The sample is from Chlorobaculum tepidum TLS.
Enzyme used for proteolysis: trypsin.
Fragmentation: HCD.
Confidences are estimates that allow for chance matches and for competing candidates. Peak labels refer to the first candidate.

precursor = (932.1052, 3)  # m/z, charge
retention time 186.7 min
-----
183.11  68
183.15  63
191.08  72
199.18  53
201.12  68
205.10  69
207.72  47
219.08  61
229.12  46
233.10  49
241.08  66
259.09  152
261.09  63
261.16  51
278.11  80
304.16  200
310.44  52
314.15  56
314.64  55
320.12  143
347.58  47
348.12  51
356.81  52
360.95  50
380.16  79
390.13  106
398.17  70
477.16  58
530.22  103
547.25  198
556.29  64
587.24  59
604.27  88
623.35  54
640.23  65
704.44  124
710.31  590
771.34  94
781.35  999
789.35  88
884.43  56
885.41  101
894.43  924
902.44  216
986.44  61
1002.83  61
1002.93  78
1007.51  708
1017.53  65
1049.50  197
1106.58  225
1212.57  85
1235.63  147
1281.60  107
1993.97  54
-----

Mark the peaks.
mz,ion
304.16,y2+ +ER
547.25,y4+ +NE
710.31,y5+ +Y
781.35,y6+ +A
894.43,y7+ +I
1007.51,y8+ +I
1106.58,y9+ +V
1235.63,y10+ +E
205.10,b2+ +FG
320.12,b3+ +D
604.27,b6+ +VGQ
789.35,b8+ +GQ
902.44,b9+ +L
1049.50,b10+ +F
1212.57,b11+ +Y
530.22,y4-NH3+
587.24,b6-NH3+
771.34,b8-H2O+
884.43,b9-H2O+
885.41,b9-NH3+
1281.60,b12-H2O+
191.08,int(SM-CO)
201.12,int(EV-CO)
219.08,int(SM)
229.12,int(EV)
233.10,int(ME-CO)
241.08,int(EE-H2O)
259.09,int(EE)
261.09,int(ME)
261.16,int(LF)
278.11,int(YN)
314.15,int(QGQ)
348.12,int(SME)
380.16,int(FYS-H2O)
390.13,int(MEE)
398.17,int(FYS)
477.16,int(SMEE)

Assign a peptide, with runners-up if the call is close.
FGDVGQGQLFYSMEEVIIAYNEER (0.99)

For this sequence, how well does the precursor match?
Calculated m/z: 932.1058; error: -0.7 ppm.

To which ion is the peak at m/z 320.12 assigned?
Ion b3+ is the peak at m/z 320.12: the first 3 residues (FGD), charge 1+.

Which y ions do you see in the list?
y2, y4, y5, y6, y7, y8, y9 and y10.